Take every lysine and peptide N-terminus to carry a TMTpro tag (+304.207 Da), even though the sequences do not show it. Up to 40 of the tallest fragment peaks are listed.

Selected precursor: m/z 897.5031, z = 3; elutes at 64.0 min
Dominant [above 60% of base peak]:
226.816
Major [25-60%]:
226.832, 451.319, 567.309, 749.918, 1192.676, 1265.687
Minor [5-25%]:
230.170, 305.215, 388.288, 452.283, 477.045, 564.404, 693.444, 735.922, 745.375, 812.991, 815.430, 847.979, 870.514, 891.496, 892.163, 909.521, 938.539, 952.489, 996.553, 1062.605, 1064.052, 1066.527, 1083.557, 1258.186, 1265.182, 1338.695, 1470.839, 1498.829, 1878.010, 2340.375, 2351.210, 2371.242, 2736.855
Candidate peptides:
#1 FDFTHNKPVSSEEIK - very high
Calculated mass: 2689.4897 Da; Mass error: -0.8 ppm; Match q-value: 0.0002; Source protein: Alanine--tRNA ligase (alaS, P61698); Location: 613-627; Measured neutral mass: 2689.487 Da
Fragment assignments: {"749.918": "b7^2", "1192.676": "y8", "451.319": "y1", "567.309": "b2", "815.430": "b4", "305.215": "whole tag", "996.553": "y6", "564.404": "y2", "847.979": "b9^2", "1498.829": "b7", "952.489": "b5", "452.283": "b1", "693.444": "y3", "891.496": "b10^2", "909.521": "y5", "1066.527": "b6", "812.991": "y9^2", "1470.839": "a7", "938.539": "y11^2", "1064.052": "b13^2", "1062.605": "y13^2"}

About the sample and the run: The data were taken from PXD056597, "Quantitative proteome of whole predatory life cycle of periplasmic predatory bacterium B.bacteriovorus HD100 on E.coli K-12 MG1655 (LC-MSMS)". The sample was obtained from Bdellovibrio bacteriovorus HD100. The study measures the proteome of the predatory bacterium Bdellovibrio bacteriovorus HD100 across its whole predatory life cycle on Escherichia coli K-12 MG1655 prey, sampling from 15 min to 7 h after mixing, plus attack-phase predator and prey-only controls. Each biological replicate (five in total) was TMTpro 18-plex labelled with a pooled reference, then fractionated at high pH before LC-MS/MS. Recorded for this sample: strain: HD100 and K-12 MG1655; material: cell pellet; genotype: wild type; medium: Ca/HEPES buffer. Protease: trypsin. The instrument in this experiment was Orbitrap Fusion Lumos.